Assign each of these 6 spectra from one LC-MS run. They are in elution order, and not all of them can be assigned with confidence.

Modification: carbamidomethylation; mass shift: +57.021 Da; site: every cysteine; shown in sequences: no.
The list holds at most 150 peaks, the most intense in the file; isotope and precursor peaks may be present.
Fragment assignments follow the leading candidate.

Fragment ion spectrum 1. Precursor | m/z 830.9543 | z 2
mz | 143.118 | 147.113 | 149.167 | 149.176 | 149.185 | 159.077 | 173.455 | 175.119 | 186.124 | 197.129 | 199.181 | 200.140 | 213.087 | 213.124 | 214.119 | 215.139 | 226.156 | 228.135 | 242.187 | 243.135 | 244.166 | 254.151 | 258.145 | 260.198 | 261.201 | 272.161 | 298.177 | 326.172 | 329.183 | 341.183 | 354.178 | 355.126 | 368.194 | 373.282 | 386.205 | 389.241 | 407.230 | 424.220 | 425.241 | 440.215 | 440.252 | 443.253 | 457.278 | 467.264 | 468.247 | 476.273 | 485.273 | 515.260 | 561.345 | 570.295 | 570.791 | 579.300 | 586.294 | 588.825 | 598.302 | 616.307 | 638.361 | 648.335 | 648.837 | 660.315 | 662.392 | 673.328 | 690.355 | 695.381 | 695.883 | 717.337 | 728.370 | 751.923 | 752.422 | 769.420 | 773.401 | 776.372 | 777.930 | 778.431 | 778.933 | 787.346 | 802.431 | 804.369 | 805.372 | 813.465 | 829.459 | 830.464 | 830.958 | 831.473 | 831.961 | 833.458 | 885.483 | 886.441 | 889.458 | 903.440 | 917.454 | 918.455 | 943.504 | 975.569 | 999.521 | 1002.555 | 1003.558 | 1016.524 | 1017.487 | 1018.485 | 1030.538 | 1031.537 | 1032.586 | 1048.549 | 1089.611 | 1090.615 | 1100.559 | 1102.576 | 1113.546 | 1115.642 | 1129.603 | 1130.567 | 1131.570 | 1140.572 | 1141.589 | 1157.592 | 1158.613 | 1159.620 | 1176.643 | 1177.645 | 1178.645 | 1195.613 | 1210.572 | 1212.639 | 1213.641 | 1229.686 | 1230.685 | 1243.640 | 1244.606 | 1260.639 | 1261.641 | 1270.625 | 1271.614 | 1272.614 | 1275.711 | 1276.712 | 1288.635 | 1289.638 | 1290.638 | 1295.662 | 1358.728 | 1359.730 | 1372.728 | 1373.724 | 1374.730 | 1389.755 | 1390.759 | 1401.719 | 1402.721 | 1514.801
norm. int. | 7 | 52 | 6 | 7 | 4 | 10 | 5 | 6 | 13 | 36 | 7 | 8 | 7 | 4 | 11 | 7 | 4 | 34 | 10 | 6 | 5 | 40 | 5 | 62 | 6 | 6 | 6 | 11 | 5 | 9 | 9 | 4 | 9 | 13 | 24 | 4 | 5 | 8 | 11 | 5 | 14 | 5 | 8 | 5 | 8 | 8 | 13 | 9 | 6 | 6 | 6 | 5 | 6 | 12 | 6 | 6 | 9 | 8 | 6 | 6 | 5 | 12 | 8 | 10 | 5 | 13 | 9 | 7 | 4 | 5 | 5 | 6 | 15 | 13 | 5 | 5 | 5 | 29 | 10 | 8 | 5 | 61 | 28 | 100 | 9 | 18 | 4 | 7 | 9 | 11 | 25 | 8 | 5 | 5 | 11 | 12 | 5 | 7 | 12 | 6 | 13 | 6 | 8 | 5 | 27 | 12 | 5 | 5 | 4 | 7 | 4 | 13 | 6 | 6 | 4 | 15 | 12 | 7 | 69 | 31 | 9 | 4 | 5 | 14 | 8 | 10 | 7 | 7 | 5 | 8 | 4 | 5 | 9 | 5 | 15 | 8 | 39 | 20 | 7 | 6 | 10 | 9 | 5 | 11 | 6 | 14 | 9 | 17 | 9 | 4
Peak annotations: y1 at 147.113, b2 at 159.077, int NV-CO at 186.124, int TI-H2O at 197.129, int GK[Methyl] at 200.140, int NV at 214.119, int TI at 215.139, int IN at 228.135, y2-H2O at 242.187, a3 at 244.166, b3-H2O at 254.151, y2 at 260.198, y2 isotope at 261.201, b3 at 272.161, int TIN at 329.183, b4-H2O at 368.194, y3 at 373.282, b4 at 386.205, a5 at 457.278, b5-H2O at 467.264, b5-NH3 at 468.247, b5 at 485.273, y5 at 561.345, b13-H2O++ at 570.295, b13++ at 579.300, y12++ at 588.825, y13++ at 638.361, y6 at 662.392, y14++ at 695.381, y14++ isotope at 695.883, y15++ at 751.923, y15++ isotope at 752.422, p++ at 830.958, y8 at 833.458, b10 at 885.483, y9 at 975.569, b11 at 999.521, y10 at 1032.586, y11 at 1089.611, y11 isotope at 1090.615, a13 at 1129.603, b13-NH3 at 1140.572, b13 at 1157.592, y12 at 1176.643, y12 isotope at 1177.645, y12 2nd isotope at 1178.645, a14 at 1260.639, a14 isotope at 1261.641, b14-H2O at 1270.625, b14-NH3 at 1271.614, b14-NH3 isotope at 1272.614, y13 at 1275.711, y13 isotope at 1276.712, b14 at 1288.635, b14 isotope at 1289.638, b14 2nd isotope at 1290.638, y14-NH3 at 1372.728, a15 at 1373.724, a15 isotope at 1374.730, y14 at 1389.755, y14 isotope at 1390.759, b15 at 1401.719, b15 isotope at 1402.721, b16 at 1514.801
Call: GTINVSGGK[Methyl]GNTGMILK [0.90]
Monoisotopic mass: 1659.8978 Da
Share of listed intensity explained: 52%
Bonds covered: 15 of 16
Source protein: Autotransporter beta-domain protein (HMPREF0397_1283, D5RDJ8)
Protein positions: 642-658
Taxon: Fusobacterium nucleatum

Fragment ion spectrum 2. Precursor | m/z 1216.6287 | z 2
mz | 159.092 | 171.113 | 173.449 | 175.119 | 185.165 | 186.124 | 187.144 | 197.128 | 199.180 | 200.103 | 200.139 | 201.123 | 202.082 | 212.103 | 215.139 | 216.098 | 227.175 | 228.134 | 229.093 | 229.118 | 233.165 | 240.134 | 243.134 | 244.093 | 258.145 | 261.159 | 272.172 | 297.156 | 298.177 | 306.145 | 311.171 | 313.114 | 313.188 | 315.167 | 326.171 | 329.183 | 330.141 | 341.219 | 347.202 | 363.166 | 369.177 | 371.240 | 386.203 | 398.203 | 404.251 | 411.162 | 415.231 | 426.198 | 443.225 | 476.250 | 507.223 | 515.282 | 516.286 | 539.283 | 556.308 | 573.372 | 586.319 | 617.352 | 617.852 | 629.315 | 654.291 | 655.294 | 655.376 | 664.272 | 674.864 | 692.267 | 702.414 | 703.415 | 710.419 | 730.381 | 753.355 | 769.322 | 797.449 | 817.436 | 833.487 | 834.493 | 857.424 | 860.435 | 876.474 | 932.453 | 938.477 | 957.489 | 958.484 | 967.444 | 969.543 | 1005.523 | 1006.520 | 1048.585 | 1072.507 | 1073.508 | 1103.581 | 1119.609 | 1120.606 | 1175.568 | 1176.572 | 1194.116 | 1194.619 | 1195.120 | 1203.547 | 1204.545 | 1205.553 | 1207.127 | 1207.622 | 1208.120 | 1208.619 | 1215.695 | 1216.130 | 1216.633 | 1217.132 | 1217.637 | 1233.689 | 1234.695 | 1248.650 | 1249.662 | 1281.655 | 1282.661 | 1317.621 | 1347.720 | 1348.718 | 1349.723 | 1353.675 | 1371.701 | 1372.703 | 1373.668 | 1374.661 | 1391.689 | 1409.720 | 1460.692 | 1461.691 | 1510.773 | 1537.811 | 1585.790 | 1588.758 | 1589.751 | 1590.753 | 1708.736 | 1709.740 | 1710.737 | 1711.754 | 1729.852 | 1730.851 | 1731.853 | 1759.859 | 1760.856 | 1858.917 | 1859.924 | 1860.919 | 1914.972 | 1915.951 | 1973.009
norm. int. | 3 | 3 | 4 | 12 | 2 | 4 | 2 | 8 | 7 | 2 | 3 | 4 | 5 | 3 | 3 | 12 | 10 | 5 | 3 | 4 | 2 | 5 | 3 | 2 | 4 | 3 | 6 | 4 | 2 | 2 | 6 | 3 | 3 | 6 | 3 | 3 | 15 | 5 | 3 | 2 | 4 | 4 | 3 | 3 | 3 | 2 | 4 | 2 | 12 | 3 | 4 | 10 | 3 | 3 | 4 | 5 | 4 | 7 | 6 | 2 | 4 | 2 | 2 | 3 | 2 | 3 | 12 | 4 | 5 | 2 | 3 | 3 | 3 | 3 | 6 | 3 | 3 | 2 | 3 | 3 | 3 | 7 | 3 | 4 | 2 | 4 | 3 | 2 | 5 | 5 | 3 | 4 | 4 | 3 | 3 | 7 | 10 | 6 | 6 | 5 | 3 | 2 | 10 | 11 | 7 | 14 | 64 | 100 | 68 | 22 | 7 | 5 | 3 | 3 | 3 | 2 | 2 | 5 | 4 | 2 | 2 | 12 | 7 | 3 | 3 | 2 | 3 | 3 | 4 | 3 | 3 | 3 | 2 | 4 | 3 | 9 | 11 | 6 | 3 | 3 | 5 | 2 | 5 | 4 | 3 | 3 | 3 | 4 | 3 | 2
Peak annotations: y1 at 175.119, b2 at 216.098, b3-NH3 at 313.114, b3 at 330.141, int NII at 341.219, y3 at 347.202, a4 at 415.231, b4-NH3 at 426.198, b4 at 443.225, b5-NH3 at 539.283, b5 at 556.308, y5 at 573.372, y10++ at 617.352, y10++ isotope at 617.852, b6 at 655.376, y11++ at 674.864, y6 at 702.414, y6 isotope at 703.415, y12-H2O++ at 730.381, y7 at 817.436, y14++ at 860.435, y16++ at 938.477, y9-NH3 at 1103.581, p-H2O++ at 1207.127, p-NH3++ at 1207.622, p-NH3++ isotope at 1208.120, p-NH3++ 2nd isotope at 1208.619, p++ at 1216.130, p++ isotope at 1216.633, p++ 2nd isotope at 1217.132, p++ 3rd isotope at 1217.637, y10 at 1233.689, y10 isotope at 1234.695, b15 at 1729.852, b15 isotope at 1730.851, b15 2nd isotope at 1731.853, y15-NH3 at 1759.859, y15-NH3 isotope at 1760.856
Call: TNNIIVGQNEDLFRDELIATR via the M+1 peak [0.90]
Monoisotopic mass: 2430.2503 Da
Share of listed intensity explained: 49%
Bonds covered: 13 of 20
Source protein: tRNA-specific 2-thiouridylase MnmA 1 (mnmA1, Q8R5X3)
Protein positions: 268-288
Taxon: Fusobacterium nucleatum

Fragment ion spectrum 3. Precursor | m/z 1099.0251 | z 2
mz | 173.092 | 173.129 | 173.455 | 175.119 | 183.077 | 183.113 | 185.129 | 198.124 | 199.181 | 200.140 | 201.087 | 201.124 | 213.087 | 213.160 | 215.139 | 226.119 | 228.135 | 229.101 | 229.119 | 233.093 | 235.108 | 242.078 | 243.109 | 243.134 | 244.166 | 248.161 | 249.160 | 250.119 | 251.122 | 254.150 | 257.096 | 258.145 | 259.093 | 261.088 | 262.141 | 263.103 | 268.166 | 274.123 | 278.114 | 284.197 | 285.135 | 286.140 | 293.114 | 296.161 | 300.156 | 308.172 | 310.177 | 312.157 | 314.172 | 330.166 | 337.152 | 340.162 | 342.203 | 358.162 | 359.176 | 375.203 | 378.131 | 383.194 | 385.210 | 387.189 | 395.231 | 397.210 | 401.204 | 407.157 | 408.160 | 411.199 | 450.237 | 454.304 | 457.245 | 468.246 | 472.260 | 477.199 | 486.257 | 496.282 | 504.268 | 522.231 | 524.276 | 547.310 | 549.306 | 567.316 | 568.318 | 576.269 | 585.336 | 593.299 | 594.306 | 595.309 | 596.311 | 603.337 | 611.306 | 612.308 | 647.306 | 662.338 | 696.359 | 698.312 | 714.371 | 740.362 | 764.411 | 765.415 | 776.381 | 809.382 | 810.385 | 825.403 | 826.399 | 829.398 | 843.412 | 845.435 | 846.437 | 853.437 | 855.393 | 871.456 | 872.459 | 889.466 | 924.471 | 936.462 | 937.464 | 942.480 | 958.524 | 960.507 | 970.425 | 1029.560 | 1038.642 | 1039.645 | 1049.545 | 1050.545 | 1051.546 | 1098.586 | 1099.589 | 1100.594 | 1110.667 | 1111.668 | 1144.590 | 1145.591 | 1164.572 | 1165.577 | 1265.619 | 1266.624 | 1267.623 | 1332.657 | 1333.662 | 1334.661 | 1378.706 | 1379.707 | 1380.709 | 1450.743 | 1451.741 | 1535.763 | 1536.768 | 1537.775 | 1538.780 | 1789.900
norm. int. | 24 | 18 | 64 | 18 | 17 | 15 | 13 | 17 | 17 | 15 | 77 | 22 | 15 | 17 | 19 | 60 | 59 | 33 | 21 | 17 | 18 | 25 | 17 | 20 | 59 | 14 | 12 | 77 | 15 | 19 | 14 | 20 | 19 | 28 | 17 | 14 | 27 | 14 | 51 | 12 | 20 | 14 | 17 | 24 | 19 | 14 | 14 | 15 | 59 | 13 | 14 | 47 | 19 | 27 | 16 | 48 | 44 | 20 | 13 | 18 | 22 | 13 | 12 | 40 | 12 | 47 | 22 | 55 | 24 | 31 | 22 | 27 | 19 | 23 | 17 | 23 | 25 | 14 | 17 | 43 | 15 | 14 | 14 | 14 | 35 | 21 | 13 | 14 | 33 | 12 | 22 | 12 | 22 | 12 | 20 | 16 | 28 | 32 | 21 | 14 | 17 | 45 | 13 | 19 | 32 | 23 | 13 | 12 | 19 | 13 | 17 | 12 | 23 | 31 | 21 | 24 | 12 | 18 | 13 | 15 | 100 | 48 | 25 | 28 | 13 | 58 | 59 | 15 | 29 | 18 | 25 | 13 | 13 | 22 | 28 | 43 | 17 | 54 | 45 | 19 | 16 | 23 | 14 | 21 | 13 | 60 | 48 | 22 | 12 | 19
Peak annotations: a2 at 250.119, a2 isotope at 251.122, b2-NH3 at 261.088, b2 at 278.114, y2 at 310.177, b3 at 407.157, b3 isotope at 408.160, y3 at 457.245, y4 at 594.306, y4 isotope at 595.309, y4 2nd isotope at 596.311, y6 at 764.411, y6 isotope at 765.415, y8 at 936.462, y8 isotope at 937.464, y9 at 1049.545, y9 isotope at 1050.545, y9 2nd isotope at 1051.546, y10 at 1164.572, y10 isotope at 1165.577, y11 at 1265.619, y11 isotope at 1266.624, y11 2nd isotope at 1267.623, y12 at 1378.706, y12 isotope at 1379.707, y12 2nd isotope at 1380.709
Call: NYEPQNALTDLGDGLHFYK via the M+2 peak [0.65] or NYEPQN[Deamidated]ALTDLGDGLHFYK via the M+1 peak [0.15] or NYEPQ[Deamidated]NALTDLGDGLHFYK via the M+1 peak [0.05]
The 1 Da shift has two readings: isotope or deamidation.
Source protein: Release factor glutamine methyltransferase (prmC, Q8R619)
Protein positions: 259-277
Taxon: Fusobacterium nucleatum

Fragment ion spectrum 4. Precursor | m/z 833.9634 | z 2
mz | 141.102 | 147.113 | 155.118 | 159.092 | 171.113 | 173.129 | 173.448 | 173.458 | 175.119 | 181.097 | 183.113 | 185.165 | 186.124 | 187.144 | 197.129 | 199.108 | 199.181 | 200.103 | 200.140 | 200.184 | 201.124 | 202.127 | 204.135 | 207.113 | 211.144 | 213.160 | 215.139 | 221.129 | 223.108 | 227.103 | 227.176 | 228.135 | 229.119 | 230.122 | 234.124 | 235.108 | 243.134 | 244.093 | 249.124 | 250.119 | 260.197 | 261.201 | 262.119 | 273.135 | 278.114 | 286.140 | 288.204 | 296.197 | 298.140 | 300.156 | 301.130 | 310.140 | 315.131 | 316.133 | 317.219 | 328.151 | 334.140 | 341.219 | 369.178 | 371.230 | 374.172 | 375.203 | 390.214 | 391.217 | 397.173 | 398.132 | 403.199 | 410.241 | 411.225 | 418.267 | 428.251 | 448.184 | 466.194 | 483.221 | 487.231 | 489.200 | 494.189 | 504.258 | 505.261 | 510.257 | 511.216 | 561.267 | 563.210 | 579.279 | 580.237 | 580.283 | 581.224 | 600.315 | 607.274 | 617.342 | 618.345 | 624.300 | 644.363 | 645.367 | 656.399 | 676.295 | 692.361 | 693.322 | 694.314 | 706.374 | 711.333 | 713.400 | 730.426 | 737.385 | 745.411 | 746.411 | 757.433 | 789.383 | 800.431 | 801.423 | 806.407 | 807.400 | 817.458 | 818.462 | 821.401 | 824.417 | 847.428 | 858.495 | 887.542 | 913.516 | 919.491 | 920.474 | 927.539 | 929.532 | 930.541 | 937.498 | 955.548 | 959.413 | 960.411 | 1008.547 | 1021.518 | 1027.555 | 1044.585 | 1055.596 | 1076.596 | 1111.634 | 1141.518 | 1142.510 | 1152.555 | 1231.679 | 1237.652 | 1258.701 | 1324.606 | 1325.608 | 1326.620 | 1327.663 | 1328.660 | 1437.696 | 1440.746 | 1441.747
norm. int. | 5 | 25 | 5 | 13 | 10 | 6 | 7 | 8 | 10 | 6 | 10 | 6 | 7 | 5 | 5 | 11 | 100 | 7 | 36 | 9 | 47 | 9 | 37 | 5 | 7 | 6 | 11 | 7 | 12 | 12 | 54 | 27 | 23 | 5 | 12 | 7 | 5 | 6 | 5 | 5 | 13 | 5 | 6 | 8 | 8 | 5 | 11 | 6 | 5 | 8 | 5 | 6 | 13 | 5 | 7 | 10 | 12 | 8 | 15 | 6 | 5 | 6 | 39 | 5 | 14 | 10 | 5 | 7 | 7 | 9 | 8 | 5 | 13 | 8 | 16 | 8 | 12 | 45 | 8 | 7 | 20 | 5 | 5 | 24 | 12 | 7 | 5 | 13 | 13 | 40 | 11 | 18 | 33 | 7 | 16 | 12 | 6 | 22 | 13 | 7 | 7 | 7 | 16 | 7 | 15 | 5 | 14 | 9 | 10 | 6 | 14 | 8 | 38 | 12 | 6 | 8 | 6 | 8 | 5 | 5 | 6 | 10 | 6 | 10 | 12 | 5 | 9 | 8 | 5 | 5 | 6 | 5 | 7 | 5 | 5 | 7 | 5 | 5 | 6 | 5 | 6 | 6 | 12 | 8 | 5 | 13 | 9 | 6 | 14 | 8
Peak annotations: y1 at 147.113, immonium W at 159.092, y2-H2O at 186.124, a2 at 199.181, a2 isotope at 200.184, y2 at 204.135, b2 at 227.176, int IIN at 341.219, y3 at 390.214, y3 isotope at 391.217, int LD[Dehydrated]GE at 397.173, int D[Dehydrated]GEN at 398.132, int NLSI at 428.251, y4-NH3 at 487.231, y4 at 504.258, y4 isotope at 505.261, y5-NH3 at 600.315, y5 at 617.342, y5 isotope at 618.345, y6-NH3 at 713.400, y6 at 730.426, b7 at 737.385, y7-NH3 at 800.431, y7 at 817.458, y7 isotope at 818.462, y8-NH3 at 913.516, b9-H2O at 919.491, b9-NH3 at 920.474, y8 at 930.541, b9 at 937.498, y9-NH3 at 1027.555, y9 at 1044.585, y12 at 1327.663, y12 isotope at 1328.660, y13 at 1440.746, y13 isotope at 1441.747
Call: ILLD[Dehydrated]GENLSIINWGK [0.65] or ILLDGE[Dehydrated]NLSIINWGK [0.20]
These differ only in where the modification sits.
Source protein: DNA-binding protein HU (hup, D5RDR6)
Protein positions: 36-50
Taxon: Fusobacterium nucleatum

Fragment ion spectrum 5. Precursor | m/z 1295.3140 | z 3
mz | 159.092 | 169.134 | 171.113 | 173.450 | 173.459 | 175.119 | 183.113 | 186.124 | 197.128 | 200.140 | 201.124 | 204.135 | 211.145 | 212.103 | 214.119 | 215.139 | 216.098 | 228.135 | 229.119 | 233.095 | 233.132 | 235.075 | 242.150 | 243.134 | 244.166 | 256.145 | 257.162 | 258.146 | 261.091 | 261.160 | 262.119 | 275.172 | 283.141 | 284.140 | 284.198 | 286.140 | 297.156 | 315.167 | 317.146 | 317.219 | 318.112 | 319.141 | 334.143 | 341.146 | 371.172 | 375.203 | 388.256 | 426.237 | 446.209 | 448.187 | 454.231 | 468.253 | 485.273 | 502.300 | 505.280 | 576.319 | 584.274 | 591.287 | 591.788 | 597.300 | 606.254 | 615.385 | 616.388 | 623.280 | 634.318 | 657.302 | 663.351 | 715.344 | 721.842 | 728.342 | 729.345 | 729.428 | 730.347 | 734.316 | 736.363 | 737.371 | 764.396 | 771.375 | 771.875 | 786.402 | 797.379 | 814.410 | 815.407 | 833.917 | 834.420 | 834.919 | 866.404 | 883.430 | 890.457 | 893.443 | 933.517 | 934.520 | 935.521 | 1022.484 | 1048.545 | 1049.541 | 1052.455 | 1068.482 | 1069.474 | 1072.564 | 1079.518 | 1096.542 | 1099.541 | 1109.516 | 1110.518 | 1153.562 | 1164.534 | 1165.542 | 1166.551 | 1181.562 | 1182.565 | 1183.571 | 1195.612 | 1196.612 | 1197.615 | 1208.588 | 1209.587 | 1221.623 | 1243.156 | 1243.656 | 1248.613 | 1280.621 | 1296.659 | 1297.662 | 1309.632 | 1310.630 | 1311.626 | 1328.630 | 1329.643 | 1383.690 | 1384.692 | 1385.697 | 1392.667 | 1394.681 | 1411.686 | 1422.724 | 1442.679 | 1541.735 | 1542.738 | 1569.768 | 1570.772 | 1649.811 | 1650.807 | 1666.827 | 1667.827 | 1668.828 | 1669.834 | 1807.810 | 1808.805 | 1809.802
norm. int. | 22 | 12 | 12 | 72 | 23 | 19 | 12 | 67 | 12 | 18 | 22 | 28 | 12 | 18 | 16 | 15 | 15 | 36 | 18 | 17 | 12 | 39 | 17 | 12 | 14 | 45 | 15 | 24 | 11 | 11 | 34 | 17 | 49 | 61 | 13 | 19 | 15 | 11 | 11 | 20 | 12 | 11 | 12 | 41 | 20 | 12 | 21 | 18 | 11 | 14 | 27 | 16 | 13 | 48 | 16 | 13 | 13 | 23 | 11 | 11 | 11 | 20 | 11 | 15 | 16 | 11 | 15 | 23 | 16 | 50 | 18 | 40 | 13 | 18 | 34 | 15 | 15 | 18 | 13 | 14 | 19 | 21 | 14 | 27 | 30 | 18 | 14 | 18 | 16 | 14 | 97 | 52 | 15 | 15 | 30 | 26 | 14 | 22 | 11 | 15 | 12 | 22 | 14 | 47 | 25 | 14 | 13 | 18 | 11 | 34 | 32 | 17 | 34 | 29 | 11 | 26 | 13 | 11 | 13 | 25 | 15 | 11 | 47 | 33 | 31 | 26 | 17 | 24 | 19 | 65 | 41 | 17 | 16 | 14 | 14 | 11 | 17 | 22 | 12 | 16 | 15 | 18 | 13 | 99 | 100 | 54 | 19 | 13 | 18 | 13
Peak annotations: y2-H2O at 186.124, y2 at 204.135, b4 at 317.146, y3 at 317.219, y5 at 505.280, y6 at 576.319, y7 at 663.351, y8 at 764.396, y18-NH3++ at 883.430, y9 at 893.443, y10 at 1022.484, y11 at 1109.516, y11 isotope at 1110.518, y12 at 1208.588, y12 isotope at 1209.587, y13 at 1309.632, y13 isotope at 1310.630, y13 2nd isotope at 1311.626, y14 at 1422.724
Call: TSAGILAEIDEANGGTVSGLNETTGTITVSEETSAGMLGK via the M+2 peak [0.55] or TSAGILAEIDEAN[Deamidated]GGTVSGLNETTGTITVSEETSAGMLGK via the M+1 peak [0.30] or TSAGILAEIDEANGGTVSGLN[Deamidated]ETTGTITVSEETSAGMLGK via the M+1 peak [0.05]
The 1 Da shift has two readings: isotope or deamidation.
Source protein: Outer membrane autotransporter barrel domain protein (HMPREF0397_0489, D5RBA4)
Protein positions: 1788-1827
Taxon: Fusobacterium nucleatum

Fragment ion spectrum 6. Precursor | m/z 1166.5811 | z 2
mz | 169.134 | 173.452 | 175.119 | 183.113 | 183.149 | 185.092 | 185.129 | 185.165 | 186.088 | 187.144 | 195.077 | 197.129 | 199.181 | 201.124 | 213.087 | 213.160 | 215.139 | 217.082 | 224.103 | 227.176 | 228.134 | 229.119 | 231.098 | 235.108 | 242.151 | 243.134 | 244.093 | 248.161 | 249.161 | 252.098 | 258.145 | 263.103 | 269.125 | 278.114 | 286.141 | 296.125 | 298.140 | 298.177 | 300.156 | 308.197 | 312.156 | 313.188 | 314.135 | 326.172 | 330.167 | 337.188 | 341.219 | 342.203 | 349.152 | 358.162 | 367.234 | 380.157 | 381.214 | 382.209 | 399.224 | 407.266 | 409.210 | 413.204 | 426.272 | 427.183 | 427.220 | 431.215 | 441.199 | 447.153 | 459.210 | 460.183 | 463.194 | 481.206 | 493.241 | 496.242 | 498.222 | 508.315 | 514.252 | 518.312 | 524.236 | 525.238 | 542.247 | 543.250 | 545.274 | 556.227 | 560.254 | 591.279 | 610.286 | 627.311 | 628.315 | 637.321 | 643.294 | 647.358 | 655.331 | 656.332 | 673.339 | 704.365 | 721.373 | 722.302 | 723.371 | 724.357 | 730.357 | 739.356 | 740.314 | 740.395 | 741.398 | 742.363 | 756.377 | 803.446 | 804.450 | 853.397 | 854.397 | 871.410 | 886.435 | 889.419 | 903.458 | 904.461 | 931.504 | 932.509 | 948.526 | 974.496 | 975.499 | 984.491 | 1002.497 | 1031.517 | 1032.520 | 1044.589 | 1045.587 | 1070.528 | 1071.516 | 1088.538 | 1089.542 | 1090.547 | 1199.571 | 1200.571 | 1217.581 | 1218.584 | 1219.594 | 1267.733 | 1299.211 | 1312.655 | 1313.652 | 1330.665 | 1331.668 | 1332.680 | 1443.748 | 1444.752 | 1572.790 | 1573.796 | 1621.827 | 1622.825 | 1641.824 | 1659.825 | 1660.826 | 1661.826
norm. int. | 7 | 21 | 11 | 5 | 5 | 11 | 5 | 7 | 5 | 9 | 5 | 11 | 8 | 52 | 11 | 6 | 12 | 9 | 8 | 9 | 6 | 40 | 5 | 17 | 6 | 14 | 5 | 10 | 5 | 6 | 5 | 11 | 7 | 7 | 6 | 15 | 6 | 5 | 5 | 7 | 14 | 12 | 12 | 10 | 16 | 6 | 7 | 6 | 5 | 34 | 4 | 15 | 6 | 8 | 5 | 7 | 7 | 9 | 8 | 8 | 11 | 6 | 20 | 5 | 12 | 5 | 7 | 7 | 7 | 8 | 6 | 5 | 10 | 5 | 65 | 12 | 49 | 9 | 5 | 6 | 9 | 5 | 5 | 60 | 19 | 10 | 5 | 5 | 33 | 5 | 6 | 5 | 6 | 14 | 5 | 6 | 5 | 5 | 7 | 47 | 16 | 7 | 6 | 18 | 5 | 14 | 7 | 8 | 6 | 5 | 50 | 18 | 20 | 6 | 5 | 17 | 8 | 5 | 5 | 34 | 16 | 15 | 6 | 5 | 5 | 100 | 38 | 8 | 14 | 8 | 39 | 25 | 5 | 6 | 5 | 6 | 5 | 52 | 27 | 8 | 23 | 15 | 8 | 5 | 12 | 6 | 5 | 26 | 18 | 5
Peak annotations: int GGA at 186.088, int TI-CO at 187.144, int TI-H2O at 197.129, int IL-CO at 199.181, a2 at 201.124, int ET-H2O at 213.087, int TI at 215.139, int SE at 217.082, int IL at 227.176, b2 at 229.119, int ET at 231.098, int AY at 235.108, int IE at 243.134, int EGG at 244.093, y2 at 248.161, int N[Ammonia-loss]GP at 252.098, int LEG at 300.156, a3 at 330.167, int GGAY at 349.152, b3 at 358.162, int N[Ammonia-loss]GPQ at 380.157, a4 at 431.215, b4-H2O at 441.199, b4 at 459.210, b5-H2O at 542.247, b5-H2O isotope at 543.250, b5 at 560.254, y6-NH3 at 610.286, y6 at 627.311, y6 isotope at 628.315, b6-H2O at 655.331, b6-H2O isotope at 656.332, b6 at 673.339, y7-NH3 at 723.371, y7 at 740.395, y7 isotope at 741.398, b7-H2O at 742.363, b8-H2O at 871.410, y8-NH3 at 886.435, b8 at 889.419, y8 at 903.458, y8 isotope at 904.461, y9 at 974.496, y9 isotope at 975.499, b9-H2O at 984.491, b9 at 1002.497, y10 at 1031.517, y10 isotope at 1032.520, y11-H2O at 1070.528, y11-NH3 at 1071.516, y11 at 1088.538, y11 isotope at 1089.542, y11 2nd isotope at 1090.547, y12-H2O at 1199.571, y12-H2O isotope at 1200.571, y12 at 1217.581, y12 isotope at 1218.584, y12 2nd isotope at 1219.594, y13-H2O at 1312.655, y13-H2O isotope at 1313.652, y13 at 1330.665, y13 isotope at 1331.668, y13 2nd isotope at 1332.680, y14 at 1443.748, y14 isotope at 1444.752, y15 at 1572.790, y15 isotope at 1573.796, y16-H2O at 1641.824, y16 at 1659.825, y16 isotope at 1660.826, y16 2nd isotope at 1661.826
Call: DIETTISEILEGGAYIN[Ammonia-loss]GPQTK [0.35] or DIETTISEILEGGAYINGPQ[Ammonia-loss]TK [0.35]
These differ only in where the modification sits.

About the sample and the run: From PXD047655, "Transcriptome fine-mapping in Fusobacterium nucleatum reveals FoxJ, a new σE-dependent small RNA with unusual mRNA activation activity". This one is from Fusobacterium nucleatum subsp. nucleatum ATCC 23726. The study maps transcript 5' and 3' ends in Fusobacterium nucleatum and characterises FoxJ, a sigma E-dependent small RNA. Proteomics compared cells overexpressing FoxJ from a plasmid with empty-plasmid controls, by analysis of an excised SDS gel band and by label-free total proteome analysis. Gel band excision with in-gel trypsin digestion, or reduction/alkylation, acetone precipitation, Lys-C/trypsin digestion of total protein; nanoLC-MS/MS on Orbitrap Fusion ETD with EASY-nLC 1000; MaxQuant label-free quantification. Sample conditions: strain: ATCC 23726; material: cells; genome: NZ_CP028109.1. Proteolysis was carried out with trypsin. Acquired on Orbitrap Fusion with HCD.